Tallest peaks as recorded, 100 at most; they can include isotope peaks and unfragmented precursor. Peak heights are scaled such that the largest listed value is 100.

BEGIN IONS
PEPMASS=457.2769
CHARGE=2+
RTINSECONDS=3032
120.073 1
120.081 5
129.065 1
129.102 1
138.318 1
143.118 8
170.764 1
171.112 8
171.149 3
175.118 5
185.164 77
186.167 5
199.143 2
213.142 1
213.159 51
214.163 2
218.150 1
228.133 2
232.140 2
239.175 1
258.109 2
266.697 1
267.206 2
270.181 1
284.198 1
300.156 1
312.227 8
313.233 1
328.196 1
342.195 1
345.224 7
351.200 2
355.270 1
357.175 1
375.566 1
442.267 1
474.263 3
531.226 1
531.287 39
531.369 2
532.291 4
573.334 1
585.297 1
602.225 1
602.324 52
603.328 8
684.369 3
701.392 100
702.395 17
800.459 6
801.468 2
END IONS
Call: LVVAGELGR (confidence 99%)
Modifications: none
Chemical formula: C40H72N12O12
Calculated monoisotopic mass: 912.5393 Da
Error: -0.0 ppm
Intensity explained: 95%
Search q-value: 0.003
Measured neutral mass: 912.539 Da
Identified fragments: 175.118 (y1), 232.140 (y2), 345.224 (y3), 474.263 (y4), 531.287 (y5), 602.324 (y6), 701.392 (y7), 351.200 (y7(2+)), 800.459 (y8), 213.159 (b2), 312.227 (b3), 328.196 (y3-NH3), 585.297 (y6-NH3), 684.369 (y7-NH3), 342.195 (y7-H2O(2+)), 185.164 (a2), 129.065 (internal-AG), 143.118 (internal-VA-CO), 171.112 (internal-VA), 171.149 (internal-VV-CO), 199.143 (internal-VV), 228.133 (internal-VAG), 258.109 (internal-AGE), 270.181 (internal-VVA), 300.156 (internal-GEL), 357.175 (internal-VAGE), 186.167 (a2 isotope), 214.163 (b2 isotope), 313.233 (b3 isotope), 532.291 (y5 isotope), 603.328 (y6 isotope), 702.395 (y7 isotope), 801.468 (y8 isotope)

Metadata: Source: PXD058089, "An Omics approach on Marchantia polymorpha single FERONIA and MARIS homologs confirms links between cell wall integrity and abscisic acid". Sample: Marchantia polymorpha. Experimental condition: run type: fraction series; material: thallus with rhizoids; pooled conditions: Tak-1, Tak-2, Mpfer-1, Mpmri-1; extract: strong cation exchange fractionation; fraction: SCX fraction 7. Peptides were produced with trypsin as the protease. These are HCD spectra acquired on Q Exactive Plus.